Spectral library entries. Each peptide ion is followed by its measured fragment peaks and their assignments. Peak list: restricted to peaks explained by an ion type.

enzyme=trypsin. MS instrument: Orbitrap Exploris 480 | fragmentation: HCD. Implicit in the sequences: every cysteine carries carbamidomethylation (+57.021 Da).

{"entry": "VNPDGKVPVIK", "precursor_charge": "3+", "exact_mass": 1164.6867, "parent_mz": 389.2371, "peak_mz": [129.102, 130.086, 147.113, 186.124, 197.092, 214.119, 228.663, 260.197, 370.755, 428.269, 456.319, 467.789, 476.795, 533.817, 555.387, 740.505, 855.527], "y": [41.2, 18.0, 35.1, 21.1, 20.8, 30.5, 14.9, 17.6, 17.2, 16.2, 46.2, 10.7, 100.0, 22.1, 15.9, 23.7, 22.5], "ann": ["y1-H2O", "y1-NH3", "y1", "a2", "b2-NH3", "b2", "y4++", "y2", "y7++", "y8++", "y4", "y9-H2O++", "y9++", "y10++", "y5", "y7", "y8"]}
Est. probability: 99%

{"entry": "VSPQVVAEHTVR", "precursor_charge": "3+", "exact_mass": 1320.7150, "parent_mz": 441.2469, "peak_mz": [101.071, 102.055, 110.072, 159.113, 175.119, 187.108, 198.124, 226.119, 256.651, 325.188, 356.691, 375.236, 379.213, 406.225, 408.223, 424.257, 455.760, 510.784, 511.276, 512.292, 519.789, 568.315, 611.833, 641.337, 712.375, 811.443, 910.512, 1038.572], "y": [6.8, 6.4, 15.9, 33.7, 7.2, 23.2, 7.6, 36.9, 8.1, 13.8, 9.2, 10.5, 100.0, 10.5, 4.8, 4.2, 15.9, 14.5, 25.2, 13.4, 9.1, 25.9, 6.6, 8.9, 27.5, 32.1, 27.4, 6.3], "ann": ["Q immonium", "E immonium", "H immonium", "a2", "y1", "b2", "int. PQ-CO", "int. PQ", "y4++", "int. PQV", "y6++", "y3", "y10+++", "y7++", "y11+++", "int. PQVV", "y8++", "y9-H2O++", "y9-NH3++", "y4", "y9++", "y10++", "y11++", "y5", "y6", "y7", "y8", "y9"]}
Est. probability: 99%